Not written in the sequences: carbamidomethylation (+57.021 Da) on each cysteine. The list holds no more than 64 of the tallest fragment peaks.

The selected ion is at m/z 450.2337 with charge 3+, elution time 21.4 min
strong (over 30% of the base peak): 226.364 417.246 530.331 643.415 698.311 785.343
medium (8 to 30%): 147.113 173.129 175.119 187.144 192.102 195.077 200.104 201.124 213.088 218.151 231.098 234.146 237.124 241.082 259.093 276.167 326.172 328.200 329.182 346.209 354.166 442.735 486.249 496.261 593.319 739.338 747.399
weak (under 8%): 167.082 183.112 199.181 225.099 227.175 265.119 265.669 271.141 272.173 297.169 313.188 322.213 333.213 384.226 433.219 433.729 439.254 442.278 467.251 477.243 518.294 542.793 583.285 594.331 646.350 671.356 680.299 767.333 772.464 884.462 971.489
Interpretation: YTISHTQLETR (confidence 90%)
Mass error: +0.7 ppm
Bonds covered: 9 of 10
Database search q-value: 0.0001
Protein match: Synaptotagmin-like protein 5 (SYTL5, Q8TDW5)
Measured neutral mass: 1347.679 Da
Identified fragments: 175.119: y1+; 237.124: a2+; 265.119: b2+; 276.167: y2+; 433.729: y7-H2O++; 442.735: y7++; 477.243: y8-H2O++; 486.249: y8++; 518.294: y4+; 542.793: y9++; 593.319: y10++; 646.350: y5+; 747.399: y6+; 884.462: y7+; 971.489: y8+

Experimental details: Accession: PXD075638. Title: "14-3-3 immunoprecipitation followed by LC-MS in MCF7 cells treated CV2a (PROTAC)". Material from Homo sapiens was analysed. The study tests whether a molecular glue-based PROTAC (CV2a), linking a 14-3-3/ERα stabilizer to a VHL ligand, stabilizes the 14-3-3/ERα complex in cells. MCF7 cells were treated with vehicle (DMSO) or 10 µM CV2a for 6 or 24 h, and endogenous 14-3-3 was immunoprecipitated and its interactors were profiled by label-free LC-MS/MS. Experimental condition: strain: MCF7; material: cells; extract: pan-14-3-3 immunoprecipitation. The peptides result from digestion with trypsin. MS instrument: Orbitrap Exploris 480 | fragmentation: HCD.